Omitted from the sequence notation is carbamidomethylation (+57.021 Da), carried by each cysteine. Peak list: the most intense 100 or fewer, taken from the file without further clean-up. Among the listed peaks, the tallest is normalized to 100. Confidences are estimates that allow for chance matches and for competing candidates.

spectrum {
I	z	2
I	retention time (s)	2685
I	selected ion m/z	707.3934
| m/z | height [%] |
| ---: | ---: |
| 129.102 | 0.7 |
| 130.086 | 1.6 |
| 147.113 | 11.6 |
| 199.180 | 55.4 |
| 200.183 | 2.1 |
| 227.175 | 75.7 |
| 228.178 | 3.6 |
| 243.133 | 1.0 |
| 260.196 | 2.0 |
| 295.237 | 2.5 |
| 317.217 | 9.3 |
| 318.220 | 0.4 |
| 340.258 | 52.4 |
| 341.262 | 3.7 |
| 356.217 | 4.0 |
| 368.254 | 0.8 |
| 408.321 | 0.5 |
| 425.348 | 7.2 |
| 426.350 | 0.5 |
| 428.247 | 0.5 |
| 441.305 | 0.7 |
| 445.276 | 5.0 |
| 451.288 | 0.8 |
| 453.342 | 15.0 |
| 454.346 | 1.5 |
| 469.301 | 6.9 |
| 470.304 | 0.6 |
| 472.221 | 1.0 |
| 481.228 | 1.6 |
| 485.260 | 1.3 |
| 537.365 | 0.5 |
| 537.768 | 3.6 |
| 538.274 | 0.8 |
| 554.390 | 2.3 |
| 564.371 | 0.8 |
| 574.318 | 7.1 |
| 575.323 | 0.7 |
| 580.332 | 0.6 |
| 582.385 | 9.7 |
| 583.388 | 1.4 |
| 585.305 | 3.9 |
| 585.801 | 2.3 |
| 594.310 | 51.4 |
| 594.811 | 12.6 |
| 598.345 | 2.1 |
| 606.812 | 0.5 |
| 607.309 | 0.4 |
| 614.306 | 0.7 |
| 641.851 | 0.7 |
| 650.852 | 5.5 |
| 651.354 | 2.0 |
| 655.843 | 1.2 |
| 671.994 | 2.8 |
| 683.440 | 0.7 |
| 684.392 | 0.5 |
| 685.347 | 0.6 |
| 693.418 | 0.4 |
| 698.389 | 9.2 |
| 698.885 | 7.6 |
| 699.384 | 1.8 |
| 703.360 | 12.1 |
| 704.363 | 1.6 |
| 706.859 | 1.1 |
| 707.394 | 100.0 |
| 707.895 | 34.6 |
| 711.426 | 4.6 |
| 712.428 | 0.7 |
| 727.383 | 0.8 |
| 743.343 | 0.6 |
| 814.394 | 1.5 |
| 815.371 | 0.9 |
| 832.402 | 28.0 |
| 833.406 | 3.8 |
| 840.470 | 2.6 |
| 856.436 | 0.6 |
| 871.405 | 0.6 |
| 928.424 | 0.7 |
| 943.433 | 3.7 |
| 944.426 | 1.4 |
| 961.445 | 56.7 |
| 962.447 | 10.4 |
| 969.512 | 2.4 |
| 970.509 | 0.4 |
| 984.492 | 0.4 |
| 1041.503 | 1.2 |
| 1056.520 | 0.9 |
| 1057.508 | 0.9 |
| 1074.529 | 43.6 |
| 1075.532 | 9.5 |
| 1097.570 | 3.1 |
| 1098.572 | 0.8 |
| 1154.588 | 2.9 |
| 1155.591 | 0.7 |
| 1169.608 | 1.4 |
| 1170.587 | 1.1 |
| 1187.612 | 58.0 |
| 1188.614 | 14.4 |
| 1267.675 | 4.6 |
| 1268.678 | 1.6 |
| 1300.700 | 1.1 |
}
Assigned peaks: y1 +K at 147.113 | y2 +L at 260.196 | y3 +G at 317.217 | y4 +Q at 445.276 | y5 +E at 574.318 | y6 +E at 703.360 | y7 +E at 832.402 | y8 +E at 961.445 | y8++ at 481.228 | y9 +L at 1074.529 | y9++ at 537.768 | y10 +L at 1187.612 | y10++ at 594.310 | y11 +I at 1300.700 | y11++ at 650.852 | b2 +LI at 227.175 | b3 +L at 340.258 | b4 +L at 453.342 | b5 +E at 582.385 | b6 +E at 711.426 | b7 +E at 840.470 | b8 +E at 969.512 | b9 +Q at 1097.570 | b10 +G at 1154.588 | b11 +L at 1267.675 | y1-H2O at 129.102 | y1-NH3 at 130.086 | y4-NH3 at 428.247 | y6-H2O at 685.347 | y7-H2O at 814.394 | y7-NH3 at 815.371 | y8-H2O at 943.433 | y8-H2O++ at 472.221 | y9-H2O at 1056.520 | y9-NH3 at 1057.508 | y10-H2O at 1169.608 | y10-NH3 at 1170.587 | y10-H2O++ at 585.305 | y11-H2O++ at 641.851 | b5-H2O at 564.371 | b6-H2O at 693.418 | a2 at 199.180 | a4 at 425.348 | a5 at 554.390 | precursor-H2O++ at 698.389 | precursor++ at 707.394 | internal-LE at 243.133 | internal-LLE at 356.217 | internal-ILLE at 469.301 | internal-LLEE at 485.260 | a2 iso1 at 200.183 | b2 iso1 at 228.178 | y3 iso1 at 318.220 | b3 iso1 at 341.262 | a4 iso1 at 426.350 | b4 iso1 at 454.346 | internal-ILLE iso1 at 470.304 | y9++ iso1 at 538.274 | y5 iso1 at 575.323 | b5 iso1 at 583.388 | y10-H2O++ iso1 at 585.801 | y10++ iso1 at 594.811 | y11++ iso1 at 651.354 | precursor-H2O++ iso1 at 698.885 | precursor-H2O++ iso2 at 699.384 | y6 iso1 at 704.363 | precursor++ iso1 at 707.895 | b6 iso1 at 712.428 | y7 iso1 at 833.406 | y8 iso1 at 962.447 | b8 iso1 at 970.509 | y9 iso1 at 1075.532 | b9 iso1 at 1098.572 | b10 iso1 at 1155.591 | y10 iso1 at 1188.614 | b11 iso1 at 1268.678
Putative peptide: LILLEEEEQGLK - 0.99
Mods: none
Elemental formula: C63H108N14O22
Mass error: -2.8 ppm
Matched intensity: 97%
Observed mass: 1412.772 Da

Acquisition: Experimental condition: run type: standard. Fragmentation used: HCD. No biological sample was used; the peptides were synthesised.